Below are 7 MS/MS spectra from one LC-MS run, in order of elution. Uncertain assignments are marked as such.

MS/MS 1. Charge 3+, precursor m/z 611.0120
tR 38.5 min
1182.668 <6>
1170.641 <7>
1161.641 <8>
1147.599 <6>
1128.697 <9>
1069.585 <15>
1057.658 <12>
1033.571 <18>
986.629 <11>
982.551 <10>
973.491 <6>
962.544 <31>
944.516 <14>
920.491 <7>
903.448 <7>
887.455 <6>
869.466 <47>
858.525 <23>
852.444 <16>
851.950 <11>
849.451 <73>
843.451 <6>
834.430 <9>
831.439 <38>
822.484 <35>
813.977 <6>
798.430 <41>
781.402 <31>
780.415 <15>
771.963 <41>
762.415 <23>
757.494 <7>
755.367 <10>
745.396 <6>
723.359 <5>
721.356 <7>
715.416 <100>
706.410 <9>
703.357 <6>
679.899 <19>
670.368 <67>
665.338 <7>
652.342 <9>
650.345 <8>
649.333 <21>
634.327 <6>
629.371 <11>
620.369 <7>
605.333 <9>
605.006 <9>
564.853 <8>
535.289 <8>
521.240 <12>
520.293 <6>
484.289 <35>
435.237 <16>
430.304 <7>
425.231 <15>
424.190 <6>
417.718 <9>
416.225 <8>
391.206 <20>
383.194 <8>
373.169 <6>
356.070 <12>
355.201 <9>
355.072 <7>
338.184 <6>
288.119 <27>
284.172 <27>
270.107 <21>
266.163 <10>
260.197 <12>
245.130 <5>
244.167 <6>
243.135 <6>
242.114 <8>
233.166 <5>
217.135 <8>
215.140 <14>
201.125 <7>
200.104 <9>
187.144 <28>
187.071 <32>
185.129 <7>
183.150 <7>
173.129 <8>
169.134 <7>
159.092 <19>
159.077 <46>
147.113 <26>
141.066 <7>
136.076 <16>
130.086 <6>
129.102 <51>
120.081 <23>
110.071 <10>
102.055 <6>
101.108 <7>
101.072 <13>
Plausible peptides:
#1 DATIATEAAKTDVLGLLK picked at isotope +1 (0.99)
Explained intensity: 37%
Assignments:
y1	147.113
y2	260.197
y3²⁺	187.144
y4	430.304
y8	858.525
y9	986.629
y10	1057.658
y11	1128.697
y11²⁺	564.853
y12²⁺	629.371
y13²⁺	679.899
y14²⁺	715.416
y15²⁺	771.963
y16²⁺	822.484
b2	187.071
b3	288.119
y1-H2O	129.102
y1-NH3	130.086
y12-H2O²⁺	620.369
y14-H2O²⁺	706.410
y16-NH3²⁺	813.977
b3-H2O	270.107
b4-H2O	383.194
a2	159.077
parent-NH3³⁺	605.006
int(ATEA)	373.169
imm K	101.108
imm E	102.055

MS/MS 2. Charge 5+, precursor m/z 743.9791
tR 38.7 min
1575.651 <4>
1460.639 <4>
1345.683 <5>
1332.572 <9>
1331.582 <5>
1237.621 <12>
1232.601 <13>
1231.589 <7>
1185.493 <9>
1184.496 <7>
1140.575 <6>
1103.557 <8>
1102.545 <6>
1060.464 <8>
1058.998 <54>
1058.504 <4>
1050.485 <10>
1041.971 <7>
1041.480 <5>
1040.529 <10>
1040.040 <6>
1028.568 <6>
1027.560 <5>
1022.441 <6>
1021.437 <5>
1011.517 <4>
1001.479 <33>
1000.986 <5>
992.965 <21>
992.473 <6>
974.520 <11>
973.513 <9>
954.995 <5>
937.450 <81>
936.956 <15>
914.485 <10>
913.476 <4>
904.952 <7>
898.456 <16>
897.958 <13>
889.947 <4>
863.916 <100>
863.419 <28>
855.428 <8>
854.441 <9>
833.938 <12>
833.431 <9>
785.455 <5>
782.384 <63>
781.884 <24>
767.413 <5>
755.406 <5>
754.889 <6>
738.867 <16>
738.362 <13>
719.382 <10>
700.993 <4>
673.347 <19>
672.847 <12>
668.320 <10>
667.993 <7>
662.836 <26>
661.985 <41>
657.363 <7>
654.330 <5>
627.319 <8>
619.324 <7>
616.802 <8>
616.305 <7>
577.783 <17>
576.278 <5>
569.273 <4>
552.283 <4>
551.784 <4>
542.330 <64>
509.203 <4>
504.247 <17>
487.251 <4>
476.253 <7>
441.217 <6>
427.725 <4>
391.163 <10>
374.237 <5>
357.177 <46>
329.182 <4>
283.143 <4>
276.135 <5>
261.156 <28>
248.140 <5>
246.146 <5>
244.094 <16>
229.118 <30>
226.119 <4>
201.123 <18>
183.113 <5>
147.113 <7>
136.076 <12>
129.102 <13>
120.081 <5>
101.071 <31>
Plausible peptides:
#1 HDKTPGTVGNFVALAEGNLENSVKPQGTPYYNGLK (0.90)
Explained intensity: 20%
Assignments:
y1	147.113
y7	854.441
y7²⁺	427.725
y10	1140.575
y11	1237.621
y15²⁺	833.431
y16²⁺	897.958
y18²⁺	1011.517
y19²⁺	1040.040
b10²⁺	504.247
b11²⁺	577.783
b12²⁺	627.319
b13²⁺	662.836
b14²⁺	719.382
b15²⁺	754.889
b18²⁺	904.952
y1-H2O	129.102
y14-H2O²⁺	767.413
b11-NH3²⁺	569.273
b13-NH3²⁺	654.330
imm Q	101.071
imm F	120.081
imm Y	136.076
y15²⁺ isotope	833.938
y16²⁺ isotope	898.456

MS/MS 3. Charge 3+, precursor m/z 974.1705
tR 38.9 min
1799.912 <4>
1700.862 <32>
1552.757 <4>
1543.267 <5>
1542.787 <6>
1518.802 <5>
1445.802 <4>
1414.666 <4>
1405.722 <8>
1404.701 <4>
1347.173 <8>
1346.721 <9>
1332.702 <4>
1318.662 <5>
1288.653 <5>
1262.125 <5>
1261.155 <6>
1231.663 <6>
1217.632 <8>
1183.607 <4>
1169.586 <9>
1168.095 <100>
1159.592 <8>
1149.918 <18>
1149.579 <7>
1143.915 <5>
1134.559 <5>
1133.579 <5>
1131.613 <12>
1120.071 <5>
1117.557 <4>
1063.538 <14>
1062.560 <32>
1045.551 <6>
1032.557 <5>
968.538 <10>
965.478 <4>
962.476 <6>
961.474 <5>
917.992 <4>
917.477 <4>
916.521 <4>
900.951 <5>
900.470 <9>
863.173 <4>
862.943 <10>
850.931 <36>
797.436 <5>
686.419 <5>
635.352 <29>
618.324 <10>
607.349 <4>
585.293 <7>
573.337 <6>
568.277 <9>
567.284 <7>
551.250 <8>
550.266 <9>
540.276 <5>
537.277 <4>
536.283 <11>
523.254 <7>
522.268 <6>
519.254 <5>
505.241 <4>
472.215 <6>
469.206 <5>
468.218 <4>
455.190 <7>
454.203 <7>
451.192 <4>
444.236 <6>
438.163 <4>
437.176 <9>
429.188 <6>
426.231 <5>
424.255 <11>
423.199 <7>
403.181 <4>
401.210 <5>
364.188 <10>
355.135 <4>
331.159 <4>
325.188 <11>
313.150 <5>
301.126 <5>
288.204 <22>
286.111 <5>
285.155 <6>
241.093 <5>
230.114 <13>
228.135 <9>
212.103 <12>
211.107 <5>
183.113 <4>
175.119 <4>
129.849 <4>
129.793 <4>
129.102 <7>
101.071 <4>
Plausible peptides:
#1 INGNSVPNPNLVPWEKDETEIGLDLR picked at isotope +1 (0.98)
Explained intensity: 50%
Assignments:
y1	175.119
y2	288.204
y5	573.337
y6	686.419
y8	916.521
y9	1045.551
y11	1288.653
y14	1700.862
y14²⁺	850.931
y15	1799.912
y15²⁺	900.470
y18²⁺	1062.560
y20²⁺	1168.095
y21²⁺	1217.632
y22²⁺	1261.155
b2	228.135
b3	285.155
b6	585.293
b20²⁺	1117.557
y7-H2O	797.436
y20-NH3²⁺	1159.592
b2-NH3	211.107
b5-H2O	468.218
b5-NH3	469.206
b6-H2O	567.284
b6-NH3	568.277
int(PN)	212.103
int(PNL)	325.188
int(PNPN)	423.199
int(PNLV)	424.255
int(PNPNL)	536.283
int(PNPNLV)	635.352

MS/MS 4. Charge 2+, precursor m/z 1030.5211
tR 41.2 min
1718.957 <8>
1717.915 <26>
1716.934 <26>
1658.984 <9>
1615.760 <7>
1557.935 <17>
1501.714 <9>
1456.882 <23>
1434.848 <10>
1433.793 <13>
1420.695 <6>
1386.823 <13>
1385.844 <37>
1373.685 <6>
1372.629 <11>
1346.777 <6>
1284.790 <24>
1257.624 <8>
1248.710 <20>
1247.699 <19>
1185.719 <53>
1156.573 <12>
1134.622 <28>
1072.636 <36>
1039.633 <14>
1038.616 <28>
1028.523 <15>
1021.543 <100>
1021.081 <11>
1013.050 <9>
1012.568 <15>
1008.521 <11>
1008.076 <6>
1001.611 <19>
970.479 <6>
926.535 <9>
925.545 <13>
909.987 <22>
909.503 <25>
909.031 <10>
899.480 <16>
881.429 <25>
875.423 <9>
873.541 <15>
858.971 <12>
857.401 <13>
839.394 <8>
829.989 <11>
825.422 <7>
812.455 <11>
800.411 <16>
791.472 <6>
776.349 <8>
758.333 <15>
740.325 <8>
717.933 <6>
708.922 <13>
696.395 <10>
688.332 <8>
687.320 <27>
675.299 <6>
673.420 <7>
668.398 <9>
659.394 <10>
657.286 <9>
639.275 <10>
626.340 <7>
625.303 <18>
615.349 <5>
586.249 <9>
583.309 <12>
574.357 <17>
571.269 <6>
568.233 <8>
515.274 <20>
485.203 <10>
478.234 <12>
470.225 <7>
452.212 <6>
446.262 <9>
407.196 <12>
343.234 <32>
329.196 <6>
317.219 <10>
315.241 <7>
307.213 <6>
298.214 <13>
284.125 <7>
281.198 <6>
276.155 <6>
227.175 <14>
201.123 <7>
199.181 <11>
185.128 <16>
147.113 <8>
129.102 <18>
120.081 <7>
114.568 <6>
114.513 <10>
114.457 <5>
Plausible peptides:
#1 LIAFNEDTQEVIGDWGPR (0.90)
Explained intensity: 14%
Assignments:
y3	329.196
y4	515.274
y6	687.320
y7	800.411
y8	899.480
y9	1028.523
y10	1156.573
y11	1257.624
y12	1372.629
y13	1501.714
y14	1615.760
b2	227.175
b3	298.214
b12	1373.685
a2	199.181
imm F	120.081

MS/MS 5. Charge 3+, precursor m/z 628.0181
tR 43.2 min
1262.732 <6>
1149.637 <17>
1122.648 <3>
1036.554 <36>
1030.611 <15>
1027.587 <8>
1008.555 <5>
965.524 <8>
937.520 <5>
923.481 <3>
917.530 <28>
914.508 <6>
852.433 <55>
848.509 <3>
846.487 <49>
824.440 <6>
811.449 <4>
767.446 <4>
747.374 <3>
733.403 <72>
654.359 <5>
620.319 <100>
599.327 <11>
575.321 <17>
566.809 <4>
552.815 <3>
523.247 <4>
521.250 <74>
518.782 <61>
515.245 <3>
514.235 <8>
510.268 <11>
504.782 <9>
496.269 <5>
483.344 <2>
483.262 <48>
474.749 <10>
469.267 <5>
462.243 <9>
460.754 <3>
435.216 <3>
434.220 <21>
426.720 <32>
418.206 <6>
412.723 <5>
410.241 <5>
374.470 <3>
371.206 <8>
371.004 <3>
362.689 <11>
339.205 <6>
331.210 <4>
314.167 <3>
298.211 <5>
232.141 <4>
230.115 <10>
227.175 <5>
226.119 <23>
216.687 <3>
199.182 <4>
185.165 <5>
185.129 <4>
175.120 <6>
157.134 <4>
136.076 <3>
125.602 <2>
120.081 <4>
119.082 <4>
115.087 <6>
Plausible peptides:
#1 NRENLPQLALLVSCVGR (0.90)
Assignments:
y1	175.120
y2	232.141
y3	331.210
y4	434.220
y5	521.250
y6	620.319
y7	733.403
y8	846.487
y9	917.530
y10	1030.611
b4	514.235
b5²⁺	314.167
b6²⁺	362.689
b7	852.433
b7²⁺	426.720
b8	965.524
b8²⁺	483.262
b9	1036.554
b9²⁺	518.782
b10	1149.637
b10²⁺	575.321
b11	1262.732
b7-NH3²⁺	418.206
b8-NH3²⁺	474.749
b9-NH3²⁺	510.268
b10-NH3²⁺	566.809
a7	824.440
a8	937.520
a9	1008.555
int(LA-CO)	157.134
int(LA)	185.129
int(LL-CO)	199.182
int(PQ)	226.119
int(LL)	227.175
int(LAL)	298.211
int(LPQ)	339.205
int(PQLA)	410.241

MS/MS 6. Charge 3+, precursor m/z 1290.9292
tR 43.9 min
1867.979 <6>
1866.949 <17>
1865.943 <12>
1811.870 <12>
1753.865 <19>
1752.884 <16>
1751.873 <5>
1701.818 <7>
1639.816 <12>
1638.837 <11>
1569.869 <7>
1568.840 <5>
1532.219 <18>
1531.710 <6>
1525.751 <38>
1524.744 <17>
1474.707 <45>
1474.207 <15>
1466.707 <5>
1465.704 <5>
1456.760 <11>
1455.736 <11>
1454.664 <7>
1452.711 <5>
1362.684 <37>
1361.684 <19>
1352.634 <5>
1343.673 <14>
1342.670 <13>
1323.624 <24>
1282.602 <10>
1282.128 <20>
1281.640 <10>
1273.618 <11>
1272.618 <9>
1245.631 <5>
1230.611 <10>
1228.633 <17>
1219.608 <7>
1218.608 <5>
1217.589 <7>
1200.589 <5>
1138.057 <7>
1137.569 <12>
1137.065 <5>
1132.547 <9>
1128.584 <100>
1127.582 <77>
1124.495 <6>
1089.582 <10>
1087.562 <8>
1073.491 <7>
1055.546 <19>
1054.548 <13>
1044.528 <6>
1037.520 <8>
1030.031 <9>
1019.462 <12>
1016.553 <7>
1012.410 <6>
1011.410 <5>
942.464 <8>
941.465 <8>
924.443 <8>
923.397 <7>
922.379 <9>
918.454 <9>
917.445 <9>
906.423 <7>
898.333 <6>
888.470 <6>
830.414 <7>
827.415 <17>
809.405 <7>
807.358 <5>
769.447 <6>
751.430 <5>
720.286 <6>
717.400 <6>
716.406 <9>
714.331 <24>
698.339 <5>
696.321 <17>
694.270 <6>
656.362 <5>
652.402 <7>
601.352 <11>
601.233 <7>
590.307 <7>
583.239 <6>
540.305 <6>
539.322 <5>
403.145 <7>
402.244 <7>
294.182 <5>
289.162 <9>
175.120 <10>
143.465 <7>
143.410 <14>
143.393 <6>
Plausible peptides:
#1 TTSGAEM[+15.9949]IDPNNYADGEGLSKPMDIIINAEDQTWR picked at isotope +2 (0.45)
#2 TTSGAEM[+15.9949]IDPN[+0.9840]NYADGEGLSKPMDIIINAEDQTWR picked at isotope +1 (0.25)
#3 TTSGAEM[+15.9949]IDPNN[+0.9840]YADGEGLSKPMDIIINAEDQTWR picked at isotope +1 (0.20)
Assignments (best match):
y1	175.120
y4	590.307
y8	1019.462
y9	1132.547
y10	1245.631
y14	1701.818
y20²⁺	1137.065
y26²⁺	1474.207
y27²⁺	1531.710
b7	694.270
b8	807.358
b9	922.379
y12-H2O	1455.736
y26-NH3²⁺	1465.704
b22-NH3²⁺	1124.495
y20²⁺ isotope	1137.569
y26²⁺ isotope	1474.707
y27²⁺ isotope	1532.219

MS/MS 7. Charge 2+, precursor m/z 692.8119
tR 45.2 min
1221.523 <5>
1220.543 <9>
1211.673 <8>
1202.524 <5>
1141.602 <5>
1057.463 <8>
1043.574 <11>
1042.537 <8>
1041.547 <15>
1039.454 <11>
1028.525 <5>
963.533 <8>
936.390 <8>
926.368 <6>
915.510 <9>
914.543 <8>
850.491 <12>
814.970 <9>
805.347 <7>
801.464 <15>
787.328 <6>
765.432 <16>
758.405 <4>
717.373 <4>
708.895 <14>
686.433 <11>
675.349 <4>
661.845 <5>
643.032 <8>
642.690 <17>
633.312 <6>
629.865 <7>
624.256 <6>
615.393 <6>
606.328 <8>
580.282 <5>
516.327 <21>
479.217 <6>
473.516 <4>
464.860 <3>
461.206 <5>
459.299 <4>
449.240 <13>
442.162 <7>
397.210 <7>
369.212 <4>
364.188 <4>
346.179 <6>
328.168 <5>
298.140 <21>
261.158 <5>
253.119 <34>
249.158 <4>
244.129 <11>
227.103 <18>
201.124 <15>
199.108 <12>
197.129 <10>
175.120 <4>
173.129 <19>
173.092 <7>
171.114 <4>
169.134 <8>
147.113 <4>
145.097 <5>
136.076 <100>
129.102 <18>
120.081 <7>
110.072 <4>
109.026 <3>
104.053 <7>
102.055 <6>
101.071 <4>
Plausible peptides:
#1 SLYDYYMPVYA (0.99)
Explained intensity: 34%
Assignments:
y2	253.119
y4	449.240
y5	580.282
b2	201.124
b3	364.188
b4	479.217
b6	805.347
b7	936.390
b3-H2O	346.179
b4-H2O	461.206
b6-H2O	787.328
a2	173.129
int(MPV)	328.168
int(YDY)	442.162
imm M	104.053
imm Y	136.076

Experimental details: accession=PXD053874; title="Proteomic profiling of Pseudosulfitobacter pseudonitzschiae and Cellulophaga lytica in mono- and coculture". Species in the dataset: Cellulophaga lytica and Pseudosulfitobacter pseudonitzschiae. Cells harvested from RMAR agar plates, lysed in SDS/DTT buffer by sonication, digested using protein aggregation capture on microparticles; nano-LC (nLC1000) Orbitrap Exploris 480 data-dependent MS/MS, label-free quantification with MaxQuant. Protease for the digest: trypsin. Mass spectrometer: Orbitrap Exploris 480. Fragmentation method: HCD.